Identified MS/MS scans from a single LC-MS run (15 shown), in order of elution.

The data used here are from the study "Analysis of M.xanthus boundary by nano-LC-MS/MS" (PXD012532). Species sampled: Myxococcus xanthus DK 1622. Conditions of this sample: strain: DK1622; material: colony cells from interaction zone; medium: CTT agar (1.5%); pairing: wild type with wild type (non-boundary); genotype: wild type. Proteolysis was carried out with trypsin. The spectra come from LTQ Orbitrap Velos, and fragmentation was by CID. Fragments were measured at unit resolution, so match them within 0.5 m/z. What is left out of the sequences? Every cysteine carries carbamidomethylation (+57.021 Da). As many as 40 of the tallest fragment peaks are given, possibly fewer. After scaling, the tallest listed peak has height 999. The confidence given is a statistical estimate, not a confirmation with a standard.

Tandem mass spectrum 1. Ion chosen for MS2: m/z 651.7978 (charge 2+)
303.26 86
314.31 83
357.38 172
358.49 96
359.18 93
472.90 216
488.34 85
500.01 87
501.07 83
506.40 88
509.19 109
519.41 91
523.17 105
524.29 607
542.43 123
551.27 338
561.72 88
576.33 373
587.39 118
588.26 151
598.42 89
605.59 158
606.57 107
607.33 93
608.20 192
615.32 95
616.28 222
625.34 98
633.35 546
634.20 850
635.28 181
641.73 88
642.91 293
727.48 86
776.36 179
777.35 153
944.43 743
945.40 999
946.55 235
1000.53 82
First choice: AEGTPAAEGSEQR
Probability: 0.99
Explained intensity: 31%; Cleavages seen: 7 of 12
Labelled peaks: 944.43 y9 | 576.33 y5 | 642.91 p-H2O++ | 616.28 y12++ | 472.90 y9++ | 776.36 y7 | 509.19 b6-H2O | 359.18 b4 | 519.41 y4 | 598.42 b7 | 727.48 b8 | 303.26 y2 | 1000.53 b11

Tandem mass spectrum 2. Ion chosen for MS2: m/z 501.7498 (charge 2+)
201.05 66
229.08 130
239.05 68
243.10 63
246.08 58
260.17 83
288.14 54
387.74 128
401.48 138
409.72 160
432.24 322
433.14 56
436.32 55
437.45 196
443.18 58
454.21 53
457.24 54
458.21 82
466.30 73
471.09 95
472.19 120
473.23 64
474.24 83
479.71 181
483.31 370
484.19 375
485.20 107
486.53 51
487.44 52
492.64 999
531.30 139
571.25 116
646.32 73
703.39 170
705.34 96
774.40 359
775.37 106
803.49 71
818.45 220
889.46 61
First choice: LDAGDVGEAR
Probability: 0.99
Explained intensity: 52%; Cleavages seen: 7 of 9
Labelled peaks: 492.64 p-H2O++ | 774.40 y8 | 432.24 y4 | 703.39 y7 | 531.30 y5 | 229.08 b2 | 387.74 y8++ | 472.19 b5 | 571.25 b6 | 775.37 y8 isotope | 646.32 y6 | 201.05 a2 | 889.46 y9 | 246.08 y2 | 433.14 y4 isotope | 436.32 y9-H2O++ | 454.21 b5-H2O

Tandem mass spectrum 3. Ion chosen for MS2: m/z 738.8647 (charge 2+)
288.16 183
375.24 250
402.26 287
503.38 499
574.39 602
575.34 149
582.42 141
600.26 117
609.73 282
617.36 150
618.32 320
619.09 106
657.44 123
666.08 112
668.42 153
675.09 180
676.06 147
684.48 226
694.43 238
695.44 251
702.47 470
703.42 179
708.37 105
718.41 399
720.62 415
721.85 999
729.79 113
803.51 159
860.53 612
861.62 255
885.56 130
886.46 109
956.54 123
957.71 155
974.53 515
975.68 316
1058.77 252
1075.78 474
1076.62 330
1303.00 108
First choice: AGLCTNGTQATNLR
Probability: 0.99
Explained intensity: 62%; Cleavages seen: 10 of 13
Labelled peaks: 860.53 y8 | 574.39 y5 | 974.53 y9 | 503.38 y4 | 1075.78 y10 | 702.47 y6 | 1076.62 y10 isotope | 618.32 y11++ | 975.68 y9 isotope | 402.26 b4 or y3 | 861.62 y8 isotope | 694.43 y13-H2O++ | 684.48 y6-H2O | 288.16 y2 | 675.09 y12++ | 803.51 y7 | 617.36 b6 | 575.34 y5 isotope | 885.56 b9-H2O | 657.44 b7-NH3 | 956.54 b10-H2O or y9-H2O | 600.26 b6-NH3 | 729.79 p-H2O++ | 666.08 y12-H2O++

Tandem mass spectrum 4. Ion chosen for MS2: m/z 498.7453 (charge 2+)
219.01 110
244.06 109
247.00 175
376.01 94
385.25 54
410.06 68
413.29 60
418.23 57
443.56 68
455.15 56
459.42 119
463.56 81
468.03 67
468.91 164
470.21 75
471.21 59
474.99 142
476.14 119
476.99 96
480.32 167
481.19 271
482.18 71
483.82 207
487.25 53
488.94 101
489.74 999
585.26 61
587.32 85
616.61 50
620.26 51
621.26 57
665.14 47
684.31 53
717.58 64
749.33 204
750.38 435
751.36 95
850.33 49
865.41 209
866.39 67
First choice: MDYQQLAK
Probability: 0.99
Explained intensity: 48%; Cleavages seen: 5 of 7
Labelled peaks: 489.74 p-H2O++ | 750.38 y6 | 865.41 y7 | 247.00 b2 | 459.42 y4 | 219.01 a2 | 751.36 y6 isotope | 376.01 y6++ | 587.32 y5 | 410.06 b3 | 866.39 y7 isotope | 850.33 b7

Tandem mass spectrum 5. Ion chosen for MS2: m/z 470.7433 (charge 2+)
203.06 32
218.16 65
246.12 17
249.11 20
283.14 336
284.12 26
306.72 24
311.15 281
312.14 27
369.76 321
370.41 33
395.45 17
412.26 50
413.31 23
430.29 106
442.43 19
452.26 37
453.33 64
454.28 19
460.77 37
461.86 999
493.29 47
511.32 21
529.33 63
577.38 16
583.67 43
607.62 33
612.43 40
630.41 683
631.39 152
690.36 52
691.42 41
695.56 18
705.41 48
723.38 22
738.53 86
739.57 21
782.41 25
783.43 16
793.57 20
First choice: FYTVPDAK
Probability: 0.99
Explained intensity: 71%; Cleavages seen: 4 of 7
Labelled peaks: 461.86 p-H2O++ | 630.41 y6 | 283.14 a2 | 311.15 b2 | 631.39 y6 isotope | 430.29 y4 | 218.16 y2 | 529.33 y5 | 705.41 b6-H2O | 493.29 b4-H2O | 612.43 y6-H2O | 723.38 b6

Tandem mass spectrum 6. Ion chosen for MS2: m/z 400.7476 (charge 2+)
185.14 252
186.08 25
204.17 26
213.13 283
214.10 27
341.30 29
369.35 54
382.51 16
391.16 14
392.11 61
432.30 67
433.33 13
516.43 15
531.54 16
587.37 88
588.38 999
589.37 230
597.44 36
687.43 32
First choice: LVGVLDGK
Probability: 0.99
Explained intensity: 89%; Cleavages seen: 4 of 7
Labelled peaks: 588.38 y6 | 213.13 b2 | 185.14 a2 | 589.37 y6 isotope | 432.30 y4 | 369.35 b4 | 597.44 b6 | 687.43 y7 | 341.30 a4 | 204.17 y2 | 433.33 y4 isotope

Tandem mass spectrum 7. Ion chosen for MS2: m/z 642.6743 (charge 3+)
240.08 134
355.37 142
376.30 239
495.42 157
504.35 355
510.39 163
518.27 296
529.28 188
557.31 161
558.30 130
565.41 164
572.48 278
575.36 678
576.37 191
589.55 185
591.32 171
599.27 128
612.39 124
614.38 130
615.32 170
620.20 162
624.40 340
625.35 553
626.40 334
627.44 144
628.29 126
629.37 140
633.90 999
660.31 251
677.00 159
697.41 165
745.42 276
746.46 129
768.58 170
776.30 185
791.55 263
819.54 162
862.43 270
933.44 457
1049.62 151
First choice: IKPEQLQDASAVAAQSNR
Probability: 0.90
Explained intensity: 29%; Cleavages seen: 5 of 17
Labelled peaks: 575.36 y5 | 504.35 y4 | 745.42 y7 | 376.30 y3 | 576.37 y5 isotope | 776.30 b15++ | 591.32 b11++ | 819.54 b16++ or b7-H2O | 557.31 y5-H2O | 355.37 b6++ | 629.37 y6-NH3 | 746.46 y7 isotope

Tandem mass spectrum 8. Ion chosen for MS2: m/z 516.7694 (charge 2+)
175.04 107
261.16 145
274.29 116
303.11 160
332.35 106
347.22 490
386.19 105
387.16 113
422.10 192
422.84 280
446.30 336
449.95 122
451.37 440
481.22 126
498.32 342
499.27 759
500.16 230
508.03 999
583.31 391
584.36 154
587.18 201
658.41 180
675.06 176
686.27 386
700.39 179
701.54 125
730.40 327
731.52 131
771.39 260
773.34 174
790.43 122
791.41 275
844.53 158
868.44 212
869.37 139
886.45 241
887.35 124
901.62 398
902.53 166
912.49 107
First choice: MGNFHVSIK
Probability: 0.99
Explained intensity: 60%; Cleavages seen: 8 of 8
Labelled peaks: 508.03 p-H2O++ | 347.22 y3 | 451.37 y8++ | 901.62 y8 | 583.31 y5 | 686.27 b6 | 446.30 y4 | 730.40 y6 | 422.84 y7++ | 886.45 b8 | 868.44 b8-H2O | 587.18 b5 | 773.34 b7 | 902.53 y8 isotope | 303.11 b3 | 844.53 y7 | 584.36 y5 isotope | 731.52 y6 isotope | 887.35 b8 isotope | 387.16 b7++

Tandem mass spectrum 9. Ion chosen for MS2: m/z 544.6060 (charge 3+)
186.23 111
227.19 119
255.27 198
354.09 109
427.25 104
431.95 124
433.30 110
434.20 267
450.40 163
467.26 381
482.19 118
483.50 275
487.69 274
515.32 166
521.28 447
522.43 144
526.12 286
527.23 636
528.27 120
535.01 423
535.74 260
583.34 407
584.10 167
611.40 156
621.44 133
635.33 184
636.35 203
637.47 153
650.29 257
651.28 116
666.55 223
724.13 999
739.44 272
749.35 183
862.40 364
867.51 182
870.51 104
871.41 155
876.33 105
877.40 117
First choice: ANPALAQVQQEYGDK
Probability: 0.99
Explained intensity: 36%; Cleavages seen: 6 of 14
Labelled peaks: 724.13 y13++ | 583.34 y10++ | 467.26 b5 | 739.44 y6 | 434.20 y7++ | 666.55 b7 or y12-H2O++ | 255.27 a3 | 867.51 y7 | 611.40 y5 | 482.19 y4 | 186.23 b2

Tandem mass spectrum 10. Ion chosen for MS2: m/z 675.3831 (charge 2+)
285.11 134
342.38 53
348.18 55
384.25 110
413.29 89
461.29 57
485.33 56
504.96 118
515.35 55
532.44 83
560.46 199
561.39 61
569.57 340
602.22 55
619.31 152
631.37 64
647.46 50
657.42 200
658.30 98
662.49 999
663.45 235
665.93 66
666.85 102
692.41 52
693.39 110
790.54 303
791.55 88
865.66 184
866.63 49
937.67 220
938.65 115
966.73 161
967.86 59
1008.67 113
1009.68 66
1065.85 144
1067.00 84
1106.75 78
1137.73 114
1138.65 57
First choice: LVEAFKPLYGGR
Probability: 0.99
Explained intensity: 60%; Cleavages seen: 5 of 11
Labelled peaks: 662.49 y6 | 569.57 y10++ | 790.54 y7 | 663.45 y6 isotope | 937.67 y8 | 560.46 b5 | 504.96 y9++ | 938.65 y8 isotope | 1137.73 y10 | 1008.67 y9 | 413.29 b4 | 791.55 y7 isotope | 532.44 a5 | 1009.68 y9 isotope | 561.39 b5 isotope | 1138.65 y10 isotope | 342.38 b3

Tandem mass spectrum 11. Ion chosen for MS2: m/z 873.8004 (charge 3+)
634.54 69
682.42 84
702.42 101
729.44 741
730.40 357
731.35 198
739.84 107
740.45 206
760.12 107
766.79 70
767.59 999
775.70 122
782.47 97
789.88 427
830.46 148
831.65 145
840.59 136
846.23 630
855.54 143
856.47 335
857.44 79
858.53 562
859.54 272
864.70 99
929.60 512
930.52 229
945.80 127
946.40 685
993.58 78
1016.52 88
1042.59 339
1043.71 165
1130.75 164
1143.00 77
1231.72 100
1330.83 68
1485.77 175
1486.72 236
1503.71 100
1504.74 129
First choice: VIKPRPDVNDSAADVLAEPVVVCR
Probability: 0.90
Explained intensity: 56%; Cleavages seen: 8 of 23
Labelled peaks: 729.44 y6 | 946.40 b18++ | 846.23 b16++ | 858.53 y7 | 929.60 y8 | 789.88 b15++ | 730.40 y6 isotope | 1042.59 y9 | 859.54 y7 isotope | 930.52 y8 isotope | 1485.77 y14 | 1043.71 y9 isotope | 739.84 b14++ | 682.42 b13++ | 1143.00 b22++

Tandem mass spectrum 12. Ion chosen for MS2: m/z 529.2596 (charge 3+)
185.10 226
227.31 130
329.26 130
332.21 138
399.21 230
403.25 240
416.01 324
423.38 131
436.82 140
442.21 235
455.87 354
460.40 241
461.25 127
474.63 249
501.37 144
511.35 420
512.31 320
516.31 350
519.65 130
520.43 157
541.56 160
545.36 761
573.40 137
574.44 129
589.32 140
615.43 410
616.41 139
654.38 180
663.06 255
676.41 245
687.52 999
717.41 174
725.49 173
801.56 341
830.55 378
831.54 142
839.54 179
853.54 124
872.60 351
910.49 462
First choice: VPDANDLNAMGEALR
Probability: 0.90
Explained intensity: 21%; Cleavages seen: 4 of 14
Labelled peaks: 545.36 y5 | 910.49 b9 | 455.87 b9++ | 676.41 y6 | 839.54 b8 | 725.49 b7

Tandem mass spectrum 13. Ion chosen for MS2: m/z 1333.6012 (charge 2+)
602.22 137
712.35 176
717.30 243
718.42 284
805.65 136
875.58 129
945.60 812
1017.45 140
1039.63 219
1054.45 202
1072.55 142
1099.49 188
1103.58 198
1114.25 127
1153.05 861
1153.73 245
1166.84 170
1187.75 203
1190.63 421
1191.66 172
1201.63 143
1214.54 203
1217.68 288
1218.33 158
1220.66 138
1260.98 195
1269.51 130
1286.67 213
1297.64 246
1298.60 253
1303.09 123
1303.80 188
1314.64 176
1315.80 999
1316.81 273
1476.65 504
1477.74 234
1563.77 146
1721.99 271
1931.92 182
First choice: METPPQEQMGSFISGTPMPTQDEK
Probability: 0.90
Explained intensity: 48%; Cleavages seen: 7 of 23
Labelled peaks: 1153.05 y21++ | 945.60 y8 | 1476.65 b13 | 1190.63 y11 | 1721.99 b16 | 717.30 y6 | 1477.74 b13 isotope | 1286.67 y12-NH3 | 1054.45 b9-H2O | 1103.58 y10 | 1303.80 y12 | 1931.92 b18-H2O | 1191.66 y11 isotope | 1563.77 b14 | 1072.55 b9 | 602.22 y5-H2O

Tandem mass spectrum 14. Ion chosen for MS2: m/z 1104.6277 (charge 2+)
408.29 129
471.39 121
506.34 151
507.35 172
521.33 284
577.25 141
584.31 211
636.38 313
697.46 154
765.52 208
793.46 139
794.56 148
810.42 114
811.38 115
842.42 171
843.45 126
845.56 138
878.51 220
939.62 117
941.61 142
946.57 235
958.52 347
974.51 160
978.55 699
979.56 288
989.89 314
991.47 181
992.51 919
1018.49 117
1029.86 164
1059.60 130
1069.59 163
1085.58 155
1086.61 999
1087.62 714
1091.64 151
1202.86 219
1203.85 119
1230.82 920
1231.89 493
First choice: LPLRPEAIQVIPAQQFMEK
Probability: 0.90
Explained intensity: 30%; Cleavages seen: 5 of 18
Labelled peaks: 1230.82 b11 | 978.55 y8 | 1231.89 b11 isotope | 979.56 y8 isotope | 1202.86 a11 | 1091.64 y9 | 577.25 b5 | 793.46 y6-NH3 | 1018.49 b9 | 810.42 y6

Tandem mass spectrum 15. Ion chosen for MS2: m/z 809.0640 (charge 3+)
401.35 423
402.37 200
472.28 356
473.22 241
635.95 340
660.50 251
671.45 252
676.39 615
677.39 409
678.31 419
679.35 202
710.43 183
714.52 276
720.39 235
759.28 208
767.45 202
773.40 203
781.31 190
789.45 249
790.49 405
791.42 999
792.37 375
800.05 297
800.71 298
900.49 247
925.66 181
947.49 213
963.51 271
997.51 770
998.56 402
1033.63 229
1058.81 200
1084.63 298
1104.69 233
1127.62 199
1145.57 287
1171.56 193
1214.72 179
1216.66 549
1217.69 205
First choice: ADDACGQLQVIVASPDAPTNGLGR
Probability: 0.90
Explained intensity: 26%; Cleavages seen: 7 of 23
Labelled peaks: 997.51 y10 | 998.56 y10 isotope | 635.95 b12++ | 1084.63 y11 | 714.52 y7 | 671.45 b13++ | 900.49 y9 | 947.49 y19++ | 767.45 y8-H2O | 1171.56 b11